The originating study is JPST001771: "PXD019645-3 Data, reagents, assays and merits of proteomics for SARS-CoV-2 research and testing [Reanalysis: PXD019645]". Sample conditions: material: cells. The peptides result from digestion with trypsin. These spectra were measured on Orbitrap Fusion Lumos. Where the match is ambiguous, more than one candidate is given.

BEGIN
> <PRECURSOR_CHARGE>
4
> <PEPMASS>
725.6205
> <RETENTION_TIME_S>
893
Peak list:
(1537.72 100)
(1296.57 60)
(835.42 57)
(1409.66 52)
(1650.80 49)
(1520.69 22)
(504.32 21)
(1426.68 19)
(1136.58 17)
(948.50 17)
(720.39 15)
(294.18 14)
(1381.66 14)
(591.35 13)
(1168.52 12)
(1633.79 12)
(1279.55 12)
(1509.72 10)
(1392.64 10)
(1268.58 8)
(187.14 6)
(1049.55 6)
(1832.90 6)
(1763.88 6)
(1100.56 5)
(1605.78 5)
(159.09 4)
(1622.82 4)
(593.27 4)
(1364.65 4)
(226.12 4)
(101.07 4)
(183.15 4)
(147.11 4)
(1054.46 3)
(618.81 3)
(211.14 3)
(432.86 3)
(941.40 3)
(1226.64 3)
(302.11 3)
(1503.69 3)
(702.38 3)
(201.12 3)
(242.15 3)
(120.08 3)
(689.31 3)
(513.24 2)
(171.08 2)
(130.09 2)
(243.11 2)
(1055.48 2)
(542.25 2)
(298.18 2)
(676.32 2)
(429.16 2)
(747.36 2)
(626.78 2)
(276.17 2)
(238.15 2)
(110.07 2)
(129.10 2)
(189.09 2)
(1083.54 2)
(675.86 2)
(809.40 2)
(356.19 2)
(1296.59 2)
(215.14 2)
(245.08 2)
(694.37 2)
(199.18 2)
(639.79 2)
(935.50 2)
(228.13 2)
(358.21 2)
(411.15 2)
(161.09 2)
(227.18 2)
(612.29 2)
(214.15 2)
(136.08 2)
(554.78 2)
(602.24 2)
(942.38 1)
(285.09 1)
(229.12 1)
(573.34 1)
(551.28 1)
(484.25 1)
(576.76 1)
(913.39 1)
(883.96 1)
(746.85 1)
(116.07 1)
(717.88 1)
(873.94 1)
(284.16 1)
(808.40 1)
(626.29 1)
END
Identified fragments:
101.07: immonium Q
110.07: immonium H
120.08: immonium F
129.10: y1-H2O
130.09: y1-NH3
136.08: immonium Y
147.11: y1
159.09: immonium W
161.09: internal ST-CO
171.08: internal ST-H2O
183.15: internal PI-CO
187.14: internal TI-CO
189.09: internal ST
199.18: internal LL-CO
201.12: internal LS
211.14: internal PI
214.15: internal QL-CO
215.14: internal TI
227.18: internal LL
228.13: internal IN
229.12: internal ID
242.15: internal QL
243.11: internal NQ
245.08: internal DE
276.17: y2-H2O
294.18: y2
298.18: internal SPI
302.11: b2
356.19: internal INQ
358.21: internal PIF
429.16: internal DESP
432.86: b10+++
484.25: internal NQLQ
504.32: y4
513.24: b12+++
573.34: y5-H2O
591.35: y5
602.24: b4
639.79: b10-H2O++
702.38: y6-H2O
720.39: y6
835.42: y7
873.94: b14-NH3++
913.39: a7
941.40: b7
948.50: y8
1049.55: y9
1136.58: y10
1168.52: b9
1268.58: a10
1279.55: b10-NH3
1296.57: b10
1381.66: a11
1392.64: b11-NH3
1409.66: b11
1509.72: a12
1520.69: b12-NH3
1537.72: b12
1633.79: b13-NH3
1650.80: b13
1763.88: b14
1832.90: b15-H2O
Sequence: WDYHTTHINQLQLLSTIDESPIFK (prob. 99%)
Modified residues: none
Monoisotopic mass: 2898.4552 Da
Cleavages seen: 17 of 23
Precursor neutral mass: 2898.453 Da